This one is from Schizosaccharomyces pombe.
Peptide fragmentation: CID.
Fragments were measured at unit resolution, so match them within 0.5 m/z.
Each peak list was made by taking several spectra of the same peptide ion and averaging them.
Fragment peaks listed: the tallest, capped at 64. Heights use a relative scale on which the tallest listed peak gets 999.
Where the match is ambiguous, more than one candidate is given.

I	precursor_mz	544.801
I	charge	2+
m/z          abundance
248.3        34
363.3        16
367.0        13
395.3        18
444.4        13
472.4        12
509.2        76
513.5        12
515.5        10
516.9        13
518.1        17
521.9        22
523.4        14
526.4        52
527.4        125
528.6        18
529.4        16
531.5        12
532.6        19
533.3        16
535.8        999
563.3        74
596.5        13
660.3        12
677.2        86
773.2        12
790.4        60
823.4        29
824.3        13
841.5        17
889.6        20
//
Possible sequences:
- QAVLNSLDTK, 99%
Modified residues: none
Calculated mass: 1087.5873 Da
Bonds covered: 5 of 9
Source protein: 5-azacytidine resistance protein azr1 (azr1, Q09189)
Organism: Schizosaccharomyces pombe
Stretches of unproven order: Q1-A2, S6-D8, T9-K10
Identified fragments: y2 at 248.3; y5 at 563.3; y6 at 677.2; y7 at 790.4; y8 at 889.6; b5 at 526.4; b5-NH3 at 509.2; b8-H2O at 823.4; precursor-H2O++ at 535.8; b8-H2O 13C at 824.3